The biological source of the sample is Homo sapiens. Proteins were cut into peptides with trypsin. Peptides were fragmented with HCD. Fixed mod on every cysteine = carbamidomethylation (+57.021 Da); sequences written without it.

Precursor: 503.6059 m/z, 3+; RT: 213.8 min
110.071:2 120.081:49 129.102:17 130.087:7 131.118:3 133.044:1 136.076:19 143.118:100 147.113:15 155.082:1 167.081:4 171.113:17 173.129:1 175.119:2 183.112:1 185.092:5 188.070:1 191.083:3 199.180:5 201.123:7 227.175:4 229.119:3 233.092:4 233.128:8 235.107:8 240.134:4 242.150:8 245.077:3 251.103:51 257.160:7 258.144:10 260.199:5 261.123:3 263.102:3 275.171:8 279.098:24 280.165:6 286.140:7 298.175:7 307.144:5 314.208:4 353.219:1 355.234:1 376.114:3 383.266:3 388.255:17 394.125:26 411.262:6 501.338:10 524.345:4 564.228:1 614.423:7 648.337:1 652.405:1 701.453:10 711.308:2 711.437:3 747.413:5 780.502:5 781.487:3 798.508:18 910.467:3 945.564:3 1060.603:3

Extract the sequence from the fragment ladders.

The precursor m/z of 503.6059 at charge 3+ translates to a neutral mass of 1507.796 Da.

The y series goes from the C-terminus, and its starting value is water plus a proton (19.018):
y1 147.113: +128.095 = K
y2 275.171: +128.058 = Q
y3 388.255: +113.084 = L/I
y4 501.338: +113.083 = L/I
y5 614.423: +113.085 = L/I
y6 701.453: +87.030 = S
y7 798.508: +97.055 = P
y9 1060.603: +262.095 = a mass that would fit D + F, or M + M
Remainder from the last y ion to MH+: 448.20 = an unread stretch

Beginning at a proton (1.007), read the b ions from the N-terminus:
b2 171.113: +170.106 = a mass that would fit A + V, or G + L/I
b3 286.140: +115.027 = D
b5 564.228: +278.088 = a mass that would fit D + Y, or M + M(+15.99)

The complement of y 1060.603 lies 163.07 from b 286.140: Y
The complement of y 1060.603 lies 115.02 from b 564.228: D
The complement of y 798.508 lies 147.07 from b 564.228: F

Together the steps give [gap 170.106]DYDFPSLLLQK, with each open stretch written as its mass. Read L as L or I.

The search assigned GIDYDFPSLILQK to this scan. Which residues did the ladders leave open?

GI weighs 170.106, for the gap of 170.106.
Peptide mass: 1507.792 Da (calculated).

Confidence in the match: 99%
Fragment assignments: a2 (143.118); int(DY-CO) (251.103); F immonium (120.081); int(DYD) (394.125); int(DY) (279.098); Y immonium (136.076); y7 (798.508); y3 (388.255); y1-H2O (129.102); b2 (171.113); y1 (147.113); y6 (701.453); a3 (258.144); y4 (501.338); y2 (275.171); int(LQ) (242.150); int(DF-CO) (235.107); y1-NH3 (130.087); y2-H2O (257.160); int(SL) (201.123); int(PSL) (298.175); y5 (614.423); b3 (286.140); int(PSLI) (411.262); int(PSL-H2O) (280.165); y7-H2O (780.502); int(PS) (185.092); int(LI-CO) (199.180); int(LI) (227.175); int(SLI) (314.208); int(PS-H2O) (167.081); int(PSLIL) (524.345); int(ID) (229.119); int(DF) (263.102); y7-NH3 (781.487); y9 (1060.603); int(PSLILQ) (652.405); int(SL-H2O) (183.112); int(SL-CO) (173.129); int(ILQ) (355.234); b5 (564.228)